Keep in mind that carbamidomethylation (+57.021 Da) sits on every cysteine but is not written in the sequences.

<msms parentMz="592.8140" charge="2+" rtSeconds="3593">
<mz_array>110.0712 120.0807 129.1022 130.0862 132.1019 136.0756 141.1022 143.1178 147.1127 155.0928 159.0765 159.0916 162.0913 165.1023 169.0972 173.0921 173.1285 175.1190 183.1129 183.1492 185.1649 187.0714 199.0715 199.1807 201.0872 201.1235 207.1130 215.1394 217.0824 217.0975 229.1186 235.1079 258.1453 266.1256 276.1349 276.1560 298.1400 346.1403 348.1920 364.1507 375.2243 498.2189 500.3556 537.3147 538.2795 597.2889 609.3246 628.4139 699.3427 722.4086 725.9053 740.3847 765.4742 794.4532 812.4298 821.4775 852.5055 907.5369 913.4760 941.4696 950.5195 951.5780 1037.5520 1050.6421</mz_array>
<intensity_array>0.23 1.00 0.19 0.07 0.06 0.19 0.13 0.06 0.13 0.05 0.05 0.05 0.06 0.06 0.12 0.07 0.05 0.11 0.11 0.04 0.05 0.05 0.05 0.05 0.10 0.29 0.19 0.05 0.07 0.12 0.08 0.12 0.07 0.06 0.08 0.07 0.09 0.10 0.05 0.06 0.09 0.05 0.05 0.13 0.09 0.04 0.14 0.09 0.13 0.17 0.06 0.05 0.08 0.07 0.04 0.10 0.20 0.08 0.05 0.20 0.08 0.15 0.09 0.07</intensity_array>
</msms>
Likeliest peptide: FSEVLAYVEK (confident, 99%)
Chemical formula: C56H85N11O17
Theoretical neutral mass: 1183.6125 Da
Share of listed intensity explained: 45%
Bond coverage: 8 of 9
Order taken from the database: A6-Y7
Peak identities: 120.0807 [imm. F], 129.1022 [y1-H2O], 130.0862 [y1-NH3], 136.0756 [imm. Y], 147.1127 [y1], 199.0715 [int. SE-H2O], 207.1130 [a2], 217.0824 [int. SE], 217.0975 [b2-H2O], 235.1079 [b2], 258.1453 [y2-H2O], 276.1560 [y2], 346.1403 [b3-H2O], 348.1920 [int. LAY], 364.1507 [b3], 375.2243 [y3], 609.3246 [y5], 722.4086 [y6], 821.4775 [y7], 950.5195 [y8], 1037.5520 [y9]
Likely co-fragmented peptide: EVPAEAEVVSHQLLVR, charge 3, m/z 592.66; its peaks: 175.1190 [y1], 229.1186 [b2], 500.3556 [y4], 597.2889 [b6], 628.4139 [y5], 765.4742 [y6], 852.5055 [y7], 951.5780 [y8], 1050.6421 [y9]

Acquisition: Proteolysis was carried out with trypsin. Peptides were fragmented with HCD and the spectra were recorded on Orbitrap Exploris 480.